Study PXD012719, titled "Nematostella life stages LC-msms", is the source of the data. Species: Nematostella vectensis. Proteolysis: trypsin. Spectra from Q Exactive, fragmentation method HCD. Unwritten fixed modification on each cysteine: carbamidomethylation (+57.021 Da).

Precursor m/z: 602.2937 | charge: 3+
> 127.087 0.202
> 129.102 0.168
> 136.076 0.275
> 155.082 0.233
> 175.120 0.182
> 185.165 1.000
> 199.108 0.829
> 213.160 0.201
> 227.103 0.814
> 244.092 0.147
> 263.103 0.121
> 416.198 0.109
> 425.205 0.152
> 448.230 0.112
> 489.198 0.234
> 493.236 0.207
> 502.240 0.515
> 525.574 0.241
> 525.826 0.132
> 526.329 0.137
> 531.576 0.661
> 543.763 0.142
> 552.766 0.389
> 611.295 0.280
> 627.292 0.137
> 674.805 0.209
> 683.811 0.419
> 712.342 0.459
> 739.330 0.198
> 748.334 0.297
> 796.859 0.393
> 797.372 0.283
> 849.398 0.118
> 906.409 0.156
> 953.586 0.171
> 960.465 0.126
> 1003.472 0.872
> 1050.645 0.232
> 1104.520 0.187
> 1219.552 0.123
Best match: VIPEFDTPGHTYSWR, 99%
Formula: C84H117N21O24 | Calculated monoisotopic mass: 1803.8580 Da | Precursor error: +0.7 ppm | Share of listed intensity explained: 84% | Bond coverage: 11 of 14 | Protein: Beta-hexosaminidase (NEMVEDRAFT_v1g237718, A7RET7) | Protein positions: 269-283 | Protein's organism: Nematostella vectensis | Stretches of unproven order: V1-I2, P8-G9, S13-W14
Explained peaks: 127.087 (internal PG-CO); 136.076 (imm. Y); 155.082 (internal PG); 175.120 (y1); 185.165 (a2); 199.108 (internal TP); 213.160 (b2); 227.103 (internal PE); 263.103 (internal FD); 416.198 (y6-H2O^2); 425.205 (y6^2); 448.230 (y3); 489.198 (internal PEFD); 493.236 (y8-H2O^2); 502.240 (y8^2); 531.576 (y13^3); 543.763 (y9-H2O^2); 552.766 (y9^2); 611.295 (y4); 674.805 (y11-H2O^2); 683.811 (y11^2); 712.342 (y5); 739.330 (y12-H2O^2); 748.334 (y12^2); 796.859 (y13^2); 849.398 (y6); 1003.472 (y8); 1104.520 (y9); 1219.552 (y10)